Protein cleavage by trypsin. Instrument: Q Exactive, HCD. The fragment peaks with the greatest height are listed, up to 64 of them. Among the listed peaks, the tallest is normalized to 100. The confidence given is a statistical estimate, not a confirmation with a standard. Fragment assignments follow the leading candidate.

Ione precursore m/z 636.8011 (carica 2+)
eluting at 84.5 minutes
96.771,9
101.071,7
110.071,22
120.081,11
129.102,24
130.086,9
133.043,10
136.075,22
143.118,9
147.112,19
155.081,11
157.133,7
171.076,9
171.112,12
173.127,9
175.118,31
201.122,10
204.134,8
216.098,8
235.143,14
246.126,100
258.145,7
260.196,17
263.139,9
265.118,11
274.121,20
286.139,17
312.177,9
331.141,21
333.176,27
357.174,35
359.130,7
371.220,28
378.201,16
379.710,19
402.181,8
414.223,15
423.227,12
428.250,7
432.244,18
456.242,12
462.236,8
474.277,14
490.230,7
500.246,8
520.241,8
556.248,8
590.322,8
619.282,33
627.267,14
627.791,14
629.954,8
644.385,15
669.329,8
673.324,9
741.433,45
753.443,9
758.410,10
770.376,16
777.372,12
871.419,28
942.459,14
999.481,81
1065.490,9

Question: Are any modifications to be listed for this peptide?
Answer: Modified: yes (carbamidomethylation on C1).

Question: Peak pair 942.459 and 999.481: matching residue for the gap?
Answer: It works out to 57.022, which fits glycine (G) (residue mass 57.021).

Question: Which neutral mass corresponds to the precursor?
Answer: A neutral mass of 1271.588 Da follows from (m/z − 1.00728) × 2.

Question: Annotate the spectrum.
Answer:
- 246.13: a2+
- 999.48: y9+
- 175.12: y1+
- 871.42: y7+
- 110.07: H immonium
- 331.14: b3+
- 274.12: b2+
- 770.38: y6+
- 627.79: precursor-H2O++
- 942.46: y8+
- 133.04: a1+
- 312.18: y2+
- 402.18: b4+
- 556.25: y4+
- 500.25: y9++
- 669.33: y5+

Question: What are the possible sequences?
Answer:
* C(+57.02)IGATTLDEHR (99%)

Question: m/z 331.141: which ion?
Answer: m/z 331.141 is b3+: the first 3 residues (CIG), charge 1+.

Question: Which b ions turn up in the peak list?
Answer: b2, b3 and b4.

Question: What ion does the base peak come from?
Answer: m/z 246.126 corresponds to a2+, i.e. the first 2 residues (CI), charge 1+, minus CO.